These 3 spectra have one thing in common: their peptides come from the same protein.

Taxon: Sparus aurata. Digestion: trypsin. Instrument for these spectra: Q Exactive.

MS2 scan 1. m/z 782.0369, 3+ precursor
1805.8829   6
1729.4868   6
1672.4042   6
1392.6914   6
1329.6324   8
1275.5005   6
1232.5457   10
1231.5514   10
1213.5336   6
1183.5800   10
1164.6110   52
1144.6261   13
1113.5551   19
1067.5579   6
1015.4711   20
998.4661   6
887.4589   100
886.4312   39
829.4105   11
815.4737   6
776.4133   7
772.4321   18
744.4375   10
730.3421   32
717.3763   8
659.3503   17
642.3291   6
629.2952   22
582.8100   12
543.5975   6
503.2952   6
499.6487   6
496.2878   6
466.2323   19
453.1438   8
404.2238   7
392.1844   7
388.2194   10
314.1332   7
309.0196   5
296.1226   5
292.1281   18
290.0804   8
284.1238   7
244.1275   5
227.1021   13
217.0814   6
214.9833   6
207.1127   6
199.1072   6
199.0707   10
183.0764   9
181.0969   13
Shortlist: {"RPELYLDPESEEGVTYTSMK": 0.99}
Ion assignments: int. ES-H2O = 199.0707, int. PE-CO = 199.1072, int. ES = 217.0814, int. PE = 227.1021, int. PES-H2O = 296.1226, int. PES = 314.1332, y4 = 466.2323, b4 = 496.2878, y5 = 629.2952, b5-NH3 = 642.3291, b5 = 659.3503, y6 = 730.3421, a6 = 744.4375, b6 = 772.4321, y7 = 829.4105, y8 = 886.4312, b7 = 887.4589, y9 = 1015.4711, b9 = 1113.5551, y11-H2O = 1213.5336, y11 = 1231.5514, y11 13C = 1232.5457, b11 = 1329.6324

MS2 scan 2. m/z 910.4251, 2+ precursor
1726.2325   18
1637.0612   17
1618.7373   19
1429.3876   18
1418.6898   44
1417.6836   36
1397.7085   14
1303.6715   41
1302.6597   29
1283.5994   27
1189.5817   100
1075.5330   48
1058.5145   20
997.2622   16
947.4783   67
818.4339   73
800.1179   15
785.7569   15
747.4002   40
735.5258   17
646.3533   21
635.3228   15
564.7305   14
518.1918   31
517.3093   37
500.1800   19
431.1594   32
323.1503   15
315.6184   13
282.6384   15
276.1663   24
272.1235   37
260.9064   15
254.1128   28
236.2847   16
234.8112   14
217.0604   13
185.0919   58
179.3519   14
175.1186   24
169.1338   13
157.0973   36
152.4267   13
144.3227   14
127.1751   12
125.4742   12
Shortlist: {"SPSMDLNQEATELQTR": 0.99}
Ion assignments: a2 = 157.0973, y1 = 175.1186, b2 = 185.0919, b3-H2O = 254.1128, b3 = 272.1235, y2 = 276.1663, int. PSMD = 431.1594, b5-H2O = 500.1800, y4 = 517.3093, b5 = 518.1918, y5 = 646.3533, y6 = 747.4002, y7 = 818.4339, y8 = 947.4783, y9-NH3 = 1058.5145, y9 = 1075.5330, y10 = 1189.5817, y11 = 1302.6597, y11 13C = 1303.6715, y12 = 1417.6836, y12 13C = 1418.6898, y14-NH3 = 1618.7373

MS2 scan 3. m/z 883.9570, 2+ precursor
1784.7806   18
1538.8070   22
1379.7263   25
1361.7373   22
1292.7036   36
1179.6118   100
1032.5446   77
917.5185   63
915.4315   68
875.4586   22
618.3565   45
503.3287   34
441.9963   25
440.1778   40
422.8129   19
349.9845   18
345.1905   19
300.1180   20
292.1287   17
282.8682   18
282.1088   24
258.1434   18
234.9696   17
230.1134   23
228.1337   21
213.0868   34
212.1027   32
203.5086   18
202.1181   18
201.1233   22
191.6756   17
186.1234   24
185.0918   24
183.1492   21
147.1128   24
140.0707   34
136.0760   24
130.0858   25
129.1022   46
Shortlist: {"QTSASLFDWIDVTRK": 0.99}
Ion assignments: y1-H2O = 129.1022, y1-NH3 = 130.0858, y1 = 147.1128, int. SL = 201.1233, a2 = 202.1181, b2-H2O = 212.1027, b2-NH3 = 213.0868, b2 = 230.1134, b3-NH3 = 300.1180, y4 = 503.3287, y5 = 618.3565, y7 = 917.5185, y8 = 1032.5446, y9 = 1179.6118, y10 = 1292.7036, y11 = 1379.7263

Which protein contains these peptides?
Desmoplakin b (LOC115591463, A0A671W225).